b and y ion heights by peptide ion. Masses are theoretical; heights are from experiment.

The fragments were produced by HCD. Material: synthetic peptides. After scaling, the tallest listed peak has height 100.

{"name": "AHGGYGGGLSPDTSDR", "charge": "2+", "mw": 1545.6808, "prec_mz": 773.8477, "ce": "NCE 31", "x": [175.119, 209.103, 266.125, 290.146, 323.146, 377.178, 478.226, 486.210, 543.231, 593.253, 600.253, 629.278, 657.274, 669.800, 690.305, 738.329, 770.358, 777.337, 857.390, 890.421, 947.443, 1004.464, 1061.486, 1069.470, 1224.549, 1281.571, 1338.592, 1372.576], "ab": [16, 84, 17, 1, 9, 3, 34, 11, 5, 2, 3, 1, 3, 1, 20, 44, 6, 16, 6, 5, 7, 14, 36, 4, 12, 22, 100, 2], "annotation": ["y1", "b2", "b3", "y2", "b4", "y3", "y4", "b5", "b6", "y5", "b7", "b14(2+)", "b8", "y14(2+)", "y6", "y15(2+)", "b9", "y7", "b10", "y8", "y9", "y10", "y11", "b12", "y12", "y13", "y14", "b15"]}

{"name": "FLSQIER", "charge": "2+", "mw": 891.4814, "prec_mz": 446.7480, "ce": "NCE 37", "x": [175.119, 261.160, 304.162, 417.246, 545.304, 632.336, 745.420], "ab": [27, 6, 6, 12, 8, 100, 18], "annotation": ["y1", "b2", "y2", "y3", "y4", "y5", "y6"]}

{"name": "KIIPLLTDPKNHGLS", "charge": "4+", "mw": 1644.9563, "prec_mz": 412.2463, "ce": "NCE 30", "x": [106.050, 110.071, 219.134, 226.665, 242.186, 276.155, 355.270, 376.706, 413.214, 434.220, 452.323, 484.743, 527.257, 541.285, 565.407, 597.828, 655.352, 678.491, 752.405, 867.432, 968.480], "ab": [6, 3, 3, 1, 5, 1, 48, 100, 6, 4, 36, 16, 7, 28, 29, 4, 8, 4, 29, 5, 4], "annotation": ["y1", "Imm-H", "y2", "b4(2+)", "b2", "y3", "b3", "y7(2+)", "y4", "y8(2+)", "b4", "y9(2+)", "y5", "y10(2+)", "b5", "y11(2+)", "y6", "b6", "y7", "y8", "y9"]}

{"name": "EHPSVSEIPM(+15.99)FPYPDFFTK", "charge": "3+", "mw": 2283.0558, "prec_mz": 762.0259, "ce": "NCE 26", "x": [147.113, 248.160, 267.109, 364.162, 440.214, 488.740, 507.750, 542.297, 550.262, 562.258, 581.284, 635.792, 703.328, 754.377, 759.871, 766.337, 879.421, 917.440, 917.442, 1014.493, 1123.509, 1161.562, 1270.577, 1308.597, 1405.650], "ab": [2, 2, 7, 7, 2, 7, 16, 5, 2, 12, 10, 6, 100, 21, 2, 24, 78, 5, 5, 61, 9, 15, 8, 2, 8], "annotation": ["y1", "y2", "b2", "b3", "b8(2+)", "b9(2+)", "y8(2+)", "y4", "b5", "b10(2+)", "y9(2+)", "b11(2+)", "y11(2+)", "y6", "y12(2+)", "b7", "b8", "y7", "y15(2+)", "y8", "b10", "y9", "b11", "y10", "y11"]}

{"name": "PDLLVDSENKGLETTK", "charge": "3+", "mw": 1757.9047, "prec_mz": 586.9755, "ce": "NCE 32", "x": [147.113, 213.087, 248.160, 326.171, 349.208, 388.729, 439.255, 445.751, 478.251, 538.324, 553.788, 584.796, 591.335, 611.302, 648.356, 653.350, 660.836, 717.378, 740.383, 756.383, 773.920, 776.451, 831.433, 869.425, 890.494, 1019.537, 1106.569, 1221.596, 1320.664, 1433.748], "ab": [28, 100, 17, 74, 21, 4, 25, 14, 10, 11, 41, 2, 8, 37, 45, 11, 70, 52, 2, 2, 37, 12, 42, 2, 15, 3, 10, 22, 12, 3], "annotation": ["y1", "b2", "y2", "b3", "y3", "y7(2+)", "b4", "y8(2+)", "y4", "b5", "y10(2+)", "b11(2+)", "y5", "y11(2+)", "y6", "b6", "y12(2+)", "y13(2+)", "b7", "b14(2+)", "y14(2+)", "y7", "y15(2+)", "b8", "y8", "y9", "y10", "y11", "y12", "y13"]}

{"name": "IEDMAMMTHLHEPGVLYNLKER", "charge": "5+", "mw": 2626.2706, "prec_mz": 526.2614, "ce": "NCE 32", "x": [175.119, 243.134, 273.174, 304.162, 330.195, 358.161, 396.896, 411.727, 432.257, 468.269, 485.597, 517.803, 523.291, 545.341, 546.314, 560.238, 568.978, 594.840, 602.660, 646.340, 655.788, 659.383, 690.020, 713.699, 727.891, 757.380, 784.433, 822.447, 846.881, 852.963, 903.487, 935.531, 969.007, 1034.599, 1060.426, 1070.046, 1091.621, 1173.510, 1188.674, 1317.716, 1454.775], "ab": [21, 38, 4, 14, 10, 21, 42, 24, 32, 39, 4, 15, 4, 25, 26, 3, 17, 100, 27, 40, 4, 56, 40, 44, 23, 5, 10, 71, 2, 6, 10, 44, 11, 6, 2, 2, 8, 1, 24, 4, 2], "annotation": ["y1", "b2", "y4(2+)", "y2", "y5(2+)", "b3", "y10(3+)", "y6(2+)", "y3", "y7(2+)", "y12(3+)", "y8(2+)", "y13(3+)", "y4", "y9(2+)", "b5", "y14(3+)", "y10(2+)", "y15(3+)", "y16(3+)", "b11(2+)", "y5", "y17(3+)", "y18(3+)", "y12(2+)", "y19(3+)", "y13(2+)", "y6", "b15(2+)", "y14(2+)", "y15(2+)", "y7", "y16(2+)", "y8", "b9", "y18(2+)", "y9", "b10", "y10", "y11", "y12"]}

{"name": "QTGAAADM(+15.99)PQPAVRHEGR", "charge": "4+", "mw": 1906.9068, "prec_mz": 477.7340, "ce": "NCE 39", "x": [175.119, 181.095, 230.114, 232.140, 358.172, 361.183, 382.876, 412.728, 429.209, 461.254, 498.242, 500.246, 525.284, 573.810, 615.273, 647.328, 762.309, 921.501], "ab": [18, 2, 7, 33, 4, 3, 3, 4, 4, 100, 15, 4, 12, 85, 7, 3, 3, 4], "annotation": ["y1", "y3(2+)", "b2", "y2", "b4", "y3", "y10(3+)", "y7(2+)", "b5", "y8(2+)", "y4", "b6", "y9(2+)", "y10(2+)", "b7", "y11(2+)", "b8", "y8"]}

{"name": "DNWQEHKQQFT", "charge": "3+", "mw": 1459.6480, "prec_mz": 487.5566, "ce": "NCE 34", "x": [120.066, 230.077, 267.134, 394.706, 416.156, 459.227, 469.709, 523.251, 523.257, 533.739, 597.768, 616.296, 651.346, 788.405, 810.317, 917.448, 1045.506], "ab": [100, 40, 26, 5, 11, 6, 2, 14, 14, 11, 2, 19, 9, 5, 2, 5, 1], "annotation": ["y1", "b2", "y2", "y6(2+)", "b3", "y7(2+)", "b7(2+)", "y4", "y8(2+)", "b8(2+)", "b9(2+)", "y9(2+)", "y5", "y6", "b6", "y7", "y8"]}

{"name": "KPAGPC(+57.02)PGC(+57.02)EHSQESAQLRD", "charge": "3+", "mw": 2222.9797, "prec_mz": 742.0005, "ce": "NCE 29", "x": [134.045, 226.155, 297.192, 403.230, 517.249, 531.289, 585.779, 596.255, 611.297, 639.771, 689.358, 703.801, 730.315, 768.322, 807.352, 818.400, 911.386, 935.894, 946.459, 964.405, 999.923, 1033.491, 1048.450, 1054.444, 1191.503], "ab": [7, 25, 13, 12, 11, 12, 32, 57, 11, 31, 38, 15, 27, 25, 70, 25, 12, 41, 38, 73, 61, 60, 100, 22, 15], "annotation": ["y1", "b2", "b3", "y3", "y9(2+)", "y4", "y10(2+)", "b11(2+)", "b6", "b12(2+)", "y6", "b13(2+)", "y12(2+)", "b14(2+)", "y14(2+)", "y7", "b17(2+)", "y16(2+)", "y8", "y17(2+)", "y18(2+)", "y9", "y19(2+)", "b10", "b11"]}

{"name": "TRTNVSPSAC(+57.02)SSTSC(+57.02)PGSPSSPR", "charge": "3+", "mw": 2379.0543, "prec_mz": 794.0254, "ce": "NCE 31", "x": [272.148, 272.172, 359.204, 392.701, 472.716, 537.753, 543.289, 572.315, 581.269, 630.321, 659.347, 687.342, 784.395, 843.432, 861.365, 914.469, 944.425, 1031.458, 1074.500, 1132.505, 1161.532, 1219.537, 1248.564, 1306.569, 1466.600, 1596.674], "ab": [6, 8, 6, 21, 12, 7, 40, 8, 5, 7, 27, 12, 100, 5, 4, 19, 28, 25, 7, 10, 6, 7, 7, 7, 4, 8], "annotation": ["y5(2+)", "y2", "y3", "y8(2+)", "y9(2+)", "b10(2+)", "y5", "b5", "b11(2+)", "y6", "b6", "y7", "y8", "b8", "y17(2+)", "b9", "y9", "y10", "b10", "y11", "b11", "y12", "b12", "y13", "y14", "b15"]}

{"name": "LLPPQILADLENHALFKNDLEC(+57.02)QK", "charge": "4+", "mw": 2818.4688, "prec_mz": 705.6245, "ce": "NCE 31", "x": [147.113, 227.175, 275.171, 324.228, 435.202, 453.703, 501.586, 517.750, 539.600, 549.340, 564.245, 591.285, 620.309, 647.827, 662.424, 677.329, 682.330, 683.345, 715.056, 720.025, 751.875, 763.422, 792.356, 800.406, 819.964, 832.757, 873.417, 893.499, 906.399, 929.959, 957.546, 961.572, 987.473, 1022.991, 1034.494, 1079.533, 1136.076, 1181.562, 1294.646], "ab": [17, 19, 6, 36, 15, 5, 7, 5, 7, 17, 16, 6, 24, 9, 26, 46, 11, 21, 8, 13, 13, 11, 16, 8, 13, 100, 20, 9, 20, 16, 8, 17, 17, 33, 11, 34, 32, 7, 7], "annotation": ["y1", "b2", "y2", "b3", "y3", "y7(2+)", "y12(3+)", "y8(2+)", "y13(3+)", "b5", "y4", "y9(2+)", "y15(3+)", "y10(2+)", "b6", "y5", "y17(3+)", "y11(2+)", "b19(3+)", "y18(3+)", "y12(2+)", "b14(2+)", "y6", "y20(3+)", "b15(2+)", "y21(3+)", "y14(2+)", "b16(2+)", "y7", "y15(2+)", "b17(2+)", "b9", "y16(2+)", "y17(2+)", "y8", "y18(2+)", "y19(2+)", "y9", "y10"]}

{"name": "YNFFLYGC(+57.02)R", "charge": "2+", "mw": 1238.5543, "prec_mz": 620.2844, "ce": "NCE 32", "x": [175.119, 278.114, 335.150, 392.171, 425.182, 555.234, 572.250, 668.318, 685.334, 815.387, 962.455, 1076.498], "ab": [11, 100, 3, 38, 24, 85, 2, 95, 1, 86, 78, 18], "annotation": ["y1", "b2", "y2", "y3", "b3", "y4", "b4", "y5", "b5", "y6", "y7", "y8"]}

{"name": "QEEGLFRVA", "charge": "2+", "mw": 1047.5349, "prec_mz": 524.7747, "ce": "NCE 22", "x": [189.123, 258.108, 345.224, 387.151, 396.224, 430.717, 444.173, 460.745, 480.251, 492.293, 557.257, 605.377, 662.398, 704.325, 791.441, 920.484], "ab": [11, 24, 38, 9, 8, 3, 2, 2, 14, 100, 4, 15, 43, 2, 38, 5], "annotation": ["y2", "b2", "y3", "b3", "y7(2+)", "b7(2+)", "b4", "y8(2+)", "b8(2+)", "y4", "b5", "y5", "y6", "b6", "y7", "y8"]}